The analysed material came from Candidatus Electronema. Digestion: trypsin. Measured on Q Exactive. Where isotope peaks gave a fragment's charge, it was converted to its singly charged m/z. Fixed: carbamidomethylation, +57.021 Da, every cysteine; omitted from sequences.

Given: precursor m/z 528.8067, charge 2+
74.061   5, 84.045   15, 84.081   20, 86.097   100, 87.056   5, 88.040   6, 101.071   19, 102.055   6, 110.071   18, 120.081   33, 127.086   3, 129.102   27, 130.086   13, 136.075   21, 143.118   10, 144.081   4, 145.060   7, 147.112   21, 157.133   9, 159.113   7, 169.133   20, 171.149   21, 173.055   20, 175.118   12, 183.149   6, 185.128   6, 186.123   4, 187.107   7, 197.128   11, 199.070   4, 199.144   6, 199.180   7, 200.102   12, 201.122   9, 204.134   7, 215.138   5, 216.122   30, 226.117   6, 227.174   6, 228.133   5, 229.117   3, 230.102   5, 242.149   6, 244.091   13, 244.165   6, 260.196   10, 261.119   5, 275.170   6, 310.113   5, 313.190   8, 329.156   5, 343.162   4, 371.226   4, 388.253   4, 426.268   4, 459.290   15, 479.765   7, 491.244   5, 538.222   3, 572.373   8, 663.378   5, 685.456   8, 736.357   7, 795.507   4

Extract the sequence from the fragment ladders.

Precursor at m/z 528.8067 and 2+, hence neutral mass 1055.599 Da.

We read the y series from the C-terminus, starting from water plus a proton (19.018):
y1 147.112: +128.094 = K
y2 260.196: +113.084 = L/I
y3 388.253: +128.057 = Q
y4 459.290: +71.037 = A
y5 572.373: +113.083 = L/I
y6 685.456: +113.083 = L/I
From the end of the y ladder to the whole peptide (MH+): 371.15 = a gap that this step does not resolve

b ladder (N-terminus first), start = proton (1.007):
b2 173.055: +172.048 = maybe D + G; order not shown
b3 244.091: +71.036 = A

b 244.091 plus y 685.456 differs from the neutral mass plus two protons by 128.07 = Q

The steps fix {172.048}AQLLAQLK, where a mass stands for residues that they leave open. Read L as L or I.

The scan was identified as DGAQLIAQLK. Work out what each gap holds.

- DG: calculated 172.048, observed 172.048
The whole peptide comes to 1055.598 Da, against 1055.599 measured.

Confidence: very strong
Ions assigned:
mz,ion
86.097,imm(L/I)
129.102,y1-H2O
147.112,y1
84.081,imm(K-NH3)
173.055,b2
101.071,imm(Q)
459.290,y4
84.045,imm(Q-NH3)
130.086,y1-NH3
244.091,b3
260.196,y2
685.456,y6
572.373,y5
145.060,a2
88.040,a1
426.268,AQLI internal
388.253,y3
371.226,y3-NH3